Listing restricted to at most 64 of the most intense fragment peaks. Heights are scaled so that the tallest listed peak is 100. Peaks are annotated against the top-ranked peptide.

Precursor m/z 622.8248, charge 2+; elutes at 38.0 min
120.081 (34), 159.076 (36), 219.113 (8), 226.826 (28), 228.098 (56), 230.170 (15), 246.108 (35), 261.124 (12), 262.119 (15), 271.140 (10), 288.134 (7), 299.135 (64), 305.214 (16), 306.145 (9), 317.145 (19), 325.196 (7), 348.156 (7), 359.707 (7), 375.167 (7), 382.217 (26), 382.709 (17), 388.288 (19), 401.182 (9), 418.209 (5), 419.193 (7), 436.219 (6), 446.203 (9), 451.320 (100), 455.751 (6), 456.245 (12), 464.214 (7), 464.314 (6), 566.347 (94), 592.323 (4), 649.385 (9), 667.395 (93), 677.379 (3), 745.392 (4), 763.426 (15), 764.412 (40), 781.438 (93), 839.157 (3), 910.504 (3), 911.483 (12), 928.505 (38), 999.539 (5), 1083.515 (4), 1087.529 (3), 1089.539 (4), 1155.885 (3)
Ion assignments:
451.320 → y1 +K[+304.2071]
566.347 → y2 +D
667.395 → y3 +T
781.438 → y4 +N
928.505 → y5 +F
999.539 → y6 +A
159.076 → b2 +SA
246.108 → b3 +S
317.145 → b4 +A
464.214 → b5 +F
649.385 → y3-H2O
763.426 → y4-H2O
764.412 → y4-NH3
382.217 → y4-H2O^2+
382.709 → y4-NH3^2+
910.504 → y5-H2O
911.483 → y5-NH3
455.751 → y5-H2O^2+
456.245 → y5-NH3^2+
228.098 → b3-H2O
299.135 → b4-H2O
446.203 → b5-H2O
436.219 → a5
219.113 → int AF
262.119 → int FN
288.134 → int SAF-H2O
306.145 → int SAF
120.081 → imm(F)
305.214 → cleaved tag
Rank 1: SASAFNTDK[+304.2071], probability 99%
Modifications: a TMTpro tag on K9
Elemental formula: C47[13C]7H86N12[15N]2O19
Theoretical neutral mass: 1243.6369 Da
Share of listed intensity explained: 84%
Bond coverage: 7 of 8
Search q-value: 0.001
Neutral mass: 1243.635 Da

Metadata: Digestion protease: trypsin. MS used: Orbitrap Fusion Lumos.